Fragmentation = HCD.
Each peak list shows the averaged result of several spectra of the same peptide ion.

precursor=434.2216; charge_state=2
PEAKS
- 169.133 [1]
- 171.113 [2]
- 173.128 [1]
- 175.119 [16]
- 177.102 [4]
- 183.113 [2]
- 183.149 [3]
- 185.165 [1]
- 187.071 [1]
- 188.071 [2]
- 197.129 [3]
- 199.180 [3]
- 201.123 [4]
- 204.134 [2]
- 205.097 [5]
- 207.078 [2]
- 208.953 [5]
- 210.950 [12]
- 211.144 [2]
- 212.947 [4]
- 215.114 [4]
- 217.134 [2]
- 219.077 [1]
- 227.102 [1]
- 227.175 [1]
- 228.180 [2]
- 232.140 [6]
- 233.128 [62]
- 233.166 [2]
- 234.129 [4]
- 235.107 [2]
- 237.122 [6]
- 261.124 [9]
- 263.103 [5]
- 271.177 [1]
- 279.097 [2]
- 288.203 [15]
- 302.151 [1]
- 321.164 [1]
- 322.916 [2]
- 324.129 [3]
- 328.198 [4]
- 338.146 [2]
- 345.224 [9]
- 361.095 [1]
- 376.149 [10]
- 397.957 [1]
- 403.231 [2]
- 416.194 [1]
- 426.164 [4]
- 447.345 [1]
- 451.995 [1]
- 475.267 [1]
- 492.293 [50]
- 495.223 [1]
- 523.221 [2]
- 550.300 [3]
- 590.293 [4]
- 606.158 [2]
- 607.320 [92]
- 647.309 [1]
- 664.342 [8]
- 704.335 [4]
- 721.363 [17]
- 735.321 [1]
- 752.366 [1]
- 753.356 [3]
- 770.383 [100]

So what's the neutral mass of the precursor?
M = (m/z − 1.00728) × 2 = 866.429 Da.

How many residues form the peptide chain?
7 residues long.

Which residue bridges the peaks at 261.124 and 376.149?
Observed difference: 115.025. Matching residue: aspartate (D). Residue mass: 115.027.

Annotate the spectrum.
175.119: y1 +R
232.140: y2 +G
345.224: y3 +L
492.293: y4 +F
607.320: y5 +D
770.383: y6 +Y
261.124: b2 +PY
376.149: b3 +D
523.221: b4 +F
215.114: y2-NH3
328.198: y3-NH3
475.267: y4-NH3
590.293: y5-NH3
752.366: y6-H2O
753.356: y6-NH3
233.128: a2
495.223: a4
171.113: LG internal
235.107: DF-CO internal
263.103: DF internal
279.097: YD internal
426.164: YDF internal
234.129: a2 iso1

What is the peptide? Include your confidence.
PYDFLGR [firm]

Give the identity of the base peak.
What appears at m/z 770.383 is y6, namely the last 6 residues (YDFLGR), charge 1+.

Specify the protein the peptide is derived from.
GMP synthase [glutamine-hydrolyzing] (guaA, P04079), residues 489 to 495.